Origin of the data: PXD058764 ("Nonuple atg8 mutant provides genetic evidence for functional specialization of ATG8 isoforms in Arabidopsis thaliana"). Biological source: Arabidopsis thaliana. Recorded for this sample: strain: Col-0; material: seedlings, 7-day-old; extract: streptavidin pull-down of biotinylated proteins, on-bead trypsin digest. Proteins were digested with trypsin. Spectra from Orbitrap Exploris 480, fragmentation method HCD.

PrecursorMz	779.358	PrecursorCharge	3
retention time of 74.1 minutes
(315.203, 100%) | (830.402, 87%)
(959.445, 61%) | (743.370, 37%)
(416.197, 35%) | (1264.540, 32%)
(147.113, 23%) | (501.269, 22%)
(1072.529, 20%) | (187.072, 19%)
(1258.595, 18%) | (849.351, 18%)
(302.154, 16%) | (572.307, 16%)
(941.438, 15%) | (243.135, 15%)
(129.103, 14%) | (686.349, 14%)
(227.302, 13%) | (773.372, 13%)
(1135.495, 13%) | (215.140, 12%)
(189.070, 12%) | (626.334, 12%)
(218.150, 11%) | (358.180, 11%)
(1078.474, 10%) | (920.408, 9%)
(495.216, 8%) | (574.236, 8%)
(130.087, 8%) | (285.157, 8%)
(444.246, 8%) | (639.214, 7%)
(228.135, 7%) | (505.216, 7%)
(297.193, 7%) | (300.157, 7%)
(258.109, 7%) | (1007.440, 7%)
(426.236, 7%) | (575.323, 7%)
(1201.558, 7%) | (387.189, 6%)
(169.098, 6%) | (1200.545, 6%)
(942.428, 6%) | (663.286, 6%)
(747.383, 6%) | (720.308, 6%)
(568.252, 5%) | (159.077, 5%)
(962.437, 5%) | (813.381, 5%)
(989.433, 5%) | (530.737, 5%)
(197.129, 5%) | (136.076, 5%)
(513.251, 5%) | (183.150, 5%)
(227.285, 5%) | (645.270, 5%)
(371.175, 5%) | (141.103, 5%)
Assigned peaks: 147.113 [y1 +K]; 218.150 [y2 +A]; 315.203 [y3 +P]; 444.246 [y4 +E]; 501.269 [y5 +G]; 572.307 [y6 +A]; 686.349 [y7 +N]; 743.370 [y8 +G]; 830.402 [y9 +S]; 959.445 [y10 +E]; 1072.529 [y11 +L]; 1258.595 [y13 +GE]; 189.070 [b2 +MG]; 302.154 [b3 +I]; 416.197 [b4 +N]; 513.251 [b5 +P]; 626.334 [b6 +I]; 773.372 [b7 +M[Oxidation]]; 920.408 [b8 +M[Oxidation]]; 1007.440 [b9 +S]; 1078.474 [b10 +A]; 1135.495 [b11 +G]; 1264.540 [b12 +E]; 129.103 [y1-H2O]; 130.087 [y1-NH3]; 297.193 [y3-H2O]; 426.236 [y4-H2O]; 813.381 [y9-NH3]; 941.438 [y10-H2O]; 989.433 [b9-H2O]; 1200.545 [b12-CH4SO]; 141.103 [int(PA-CO)]; 159.077 [int(SA)]; 169.098 [int(PA)]; 187.072 [int(GE)]; 215.140 [int(EL-CO)]; 228.135 [int(IN)]; 243.135 [int(EL)]; 258.109 [int(AGE)]; 285.157 [int(GIN)]; 300.157 [int(GEL)]; 358.180 [int(PIM[Oxidation])]; 387.189 [int(LESG)]; 505.216 [int(PIM[Oxidation]M[Oxidation])]; 663.286 [int(PIM[Oxidation]M[Oxidation]SA)]; 1201.558 [b12-CH4SO 13C]
Possible peptides:
#1 MGINPIM[Oxidation]M[Oxidation]SAGELESGNAGEPAK [99%]
Molecular formula: C95H158N26O36S3 | Share of listed intensity explained: 86% | Bond coverage: 21 of 22 | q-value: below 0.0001 | Neutral mass: 2335.052 Da